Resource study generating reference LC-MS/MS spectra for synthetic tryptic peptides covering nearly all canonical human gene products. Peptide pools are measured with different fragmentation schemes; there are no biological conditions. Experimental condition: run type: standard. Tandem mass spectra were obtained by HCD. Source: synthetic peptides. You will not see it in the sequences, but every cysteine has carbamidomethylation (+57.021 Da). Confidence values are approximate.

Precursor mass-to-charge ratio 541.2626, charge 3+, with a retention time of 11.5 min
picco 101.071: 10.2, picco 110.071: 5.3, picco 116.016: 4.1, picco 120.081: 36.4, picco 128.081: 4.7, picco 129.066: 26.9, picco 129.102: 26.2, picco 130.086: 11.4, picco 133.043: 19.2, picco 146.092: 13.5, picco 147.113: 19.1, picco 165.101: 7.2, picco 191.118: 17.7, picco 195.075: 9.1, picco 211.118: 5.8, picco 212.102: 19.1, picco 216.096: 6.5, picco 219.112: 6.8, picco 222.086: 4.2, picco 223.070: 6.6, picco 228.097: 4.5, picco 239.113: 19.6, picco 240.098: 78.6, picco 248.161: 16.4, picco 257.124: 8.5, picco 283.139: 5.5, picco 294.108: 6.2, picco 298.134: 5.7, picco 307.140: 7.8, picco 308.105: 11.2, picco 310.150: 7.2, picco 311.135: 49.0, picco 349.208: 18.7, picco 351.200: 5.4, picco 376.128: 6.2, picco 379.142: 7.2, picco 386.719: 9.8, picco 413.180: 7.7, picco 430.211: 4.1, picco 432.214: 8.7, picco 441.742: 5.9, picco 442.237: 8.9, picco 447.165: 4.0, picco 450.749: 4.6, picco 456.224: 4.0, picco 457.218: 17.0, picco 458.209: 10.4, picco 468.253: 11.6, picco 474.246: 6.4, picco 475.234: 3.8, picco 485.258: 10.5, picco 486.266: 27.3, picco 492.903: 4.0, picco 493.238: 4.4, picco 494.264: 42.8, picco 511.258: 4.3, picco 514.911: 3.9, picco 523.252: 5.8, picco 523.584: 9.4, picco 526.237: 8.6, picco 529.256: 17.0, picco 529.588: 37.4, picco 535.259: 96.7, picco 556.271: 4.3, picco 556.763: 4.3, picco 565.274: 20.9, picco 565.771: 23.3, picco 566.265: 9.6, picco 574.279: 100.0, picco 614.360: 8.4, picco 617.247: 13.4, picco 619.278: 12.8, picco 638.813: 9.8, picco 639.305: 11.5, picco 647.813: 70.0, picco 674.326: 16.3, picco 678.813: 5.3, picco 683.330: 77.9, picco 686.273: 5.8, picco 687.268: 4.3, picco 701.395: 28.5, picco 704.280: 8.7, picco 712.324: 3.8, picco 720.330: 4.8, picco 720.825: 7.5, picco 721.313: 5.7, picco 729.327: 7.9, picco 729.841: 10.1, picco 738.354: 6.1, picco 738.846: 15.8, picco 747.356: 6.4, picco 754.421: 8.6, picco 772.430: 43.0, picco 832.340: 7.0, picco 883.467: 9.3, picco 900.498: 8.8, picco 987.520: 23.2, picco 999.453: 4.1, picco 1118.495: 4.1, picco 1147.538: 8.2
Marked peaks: y1 (147.113), y2 (248.161), y3 (349.208), y4 (486.266), y5 (614.360), y6 (701.395), y6^2+ (351.200), y7 (772.430), y7^2+ (386.719), y8 (900.498), y8^2+ (450.749), y9 (987.520), y9^2+ (494.264), y10^2+ (574.279), y11^2+ (647.813), y11^3+ (432.214), y12^2+ (683.330), y13^2+ (747.356), b2 (257.124), b4 (475.234), y1-H2O (129.102), y1-NH3 (130.086), y4-H2O (468.253), y7-H2O (754.421), y8-NH3 (883.467), y8-H2O^2+ (441.742), y8-NH3^2+ (442.237), y9-H2O^2+ (485.258), y10-H2O^2+ (565.274), y10-NH3^2+ (565.771), y11-H2O^2+ (638.813), y11-NH3^2+ (639.305), y12-H2O^2+ (674.326), y13-H2O^2+ (738.354), y13-NH3^2+ (738.846), b2-H2O (239.113), b2-NH3 (240.098), b3-H2O (310.150), b3-NH3 (311.135), b4-H2O (457.218), b5-H2O (617.247), b6-H2O (704.280), b7-H2O (832.340), b10-H2O (1118.495), b12-H2O^2+ (678.813), b13-H2O^2+ (729.327), a1 (101.071), prec-H2O^3+ (535.259), int. AF-CO (191.118), int. SQ (216.096), int. AF (219.112), int. FC (308.105), int. CSQ (376.128), int. AFC (379.142), int. CSQA (447.165), imm. H (110.071), imm. F (120.081), imm. C(cam) (133.043)
Best match: QQAFCSQASKHTTK
Confidence: high
Competing matches: nothing close
PTMs: only the fixed ones | Explained intensity: 77% | Bonds covered: 13 of 13 | Stretches of unproven order: none